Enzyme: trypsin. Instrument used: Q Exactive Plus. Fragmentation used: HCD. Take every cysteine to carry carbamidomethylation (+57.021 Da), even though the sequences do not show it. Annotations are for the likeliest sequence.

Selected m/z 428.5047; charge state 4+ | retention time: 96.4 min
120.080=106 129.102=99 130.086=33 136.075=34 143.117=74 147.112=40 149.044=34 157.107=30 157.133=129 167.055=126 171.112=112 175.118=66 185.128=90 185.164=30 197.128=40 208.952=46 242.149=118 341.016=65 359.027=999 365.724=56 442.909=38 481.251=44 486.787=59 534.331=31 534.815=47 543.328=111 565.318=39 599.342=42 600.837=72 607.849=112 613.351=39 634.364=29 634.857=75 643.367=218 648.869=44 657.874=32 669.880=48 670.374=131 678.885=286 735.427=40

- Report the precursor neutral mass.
  The m/z less the proton mass (1.00728), all multiplied by 4, is 1709.990 Da.

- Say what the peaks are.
  y12++ (678.89); y11++ (643.37); y12-NH3++ (670.37); internal AL-CO (157.13); b3 (242.15); y10++ (607.85); b2 (171.11); y9++ (543.33); internal AL (185.13); y11-NH3++ (634.86); a2 (143.12); y1 (175.12); y8++ (486.79); y6++ (365.72); y12-H2O++ (669.88); y9-NH3++ (534.82); y10-NH3++ (599.34); y13++ (735.43); y1-H2O (157.11); y11-H2O++ (634.36)

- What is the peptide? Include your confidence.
  * LGALAAELLEGVRRSR (99%)